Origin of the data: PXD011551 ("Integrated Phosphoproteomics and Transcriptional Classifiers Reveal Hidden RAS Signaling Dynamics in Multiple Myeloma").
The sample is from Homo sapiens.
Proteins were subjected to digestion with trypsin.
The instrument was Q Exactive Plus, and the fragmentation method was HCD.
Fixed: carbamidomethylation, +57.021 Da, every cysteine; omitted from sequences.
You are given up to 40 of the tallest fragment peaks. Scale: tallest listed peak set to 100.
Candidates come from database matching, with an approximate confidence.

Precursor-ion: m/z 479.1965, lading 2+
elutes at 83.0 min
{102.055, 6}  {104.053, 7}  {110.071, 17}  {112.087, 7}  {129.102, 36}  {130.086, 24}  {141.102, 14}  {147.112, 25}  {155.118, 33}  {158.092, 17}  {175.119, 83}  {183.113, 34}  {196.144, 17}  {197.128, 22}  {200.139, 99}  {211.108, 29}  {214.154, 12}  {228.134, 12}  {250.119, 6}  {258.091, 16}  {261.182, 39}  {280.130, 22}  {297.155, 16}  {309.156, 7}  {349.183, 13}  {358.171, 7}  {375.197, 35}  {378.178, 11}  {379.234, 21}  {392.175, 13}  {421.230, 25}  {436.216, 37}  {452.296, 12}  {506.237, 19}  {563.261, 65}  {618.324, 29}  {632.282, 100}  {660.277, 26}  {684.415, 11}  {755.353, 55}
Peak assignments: {"175.119": "y_1 +R", "375.197": "y_3 +AE", "506.237": "y_4 +M", "563.261": "y_5 +G", "228.134": "b_2 +NL", "158.092": "y_1-NH3", "358.171": "y_3-NH3", "632.282": "y_6-H3PO4", "211.108": "b_2-NH3", "297.155": "b_3-H3PO4", "200.139": "a_2", "102.055": "imm(E)", "104.053": "imm(M)", "112.087": "imm(R-NH3)"}
Candidate sequences:
1) NLS[+79.9663]GMAER 99%
Mods: phosphorylation on S3 | Molecular formula: C34H61N12O16PS | Theoretical neutral mass: 956.3787 Da | Mass error: -0.2 ppm | Precursor neutral mass: 956.378 Da | Stretches of unproven order: N1-L2, A6-E7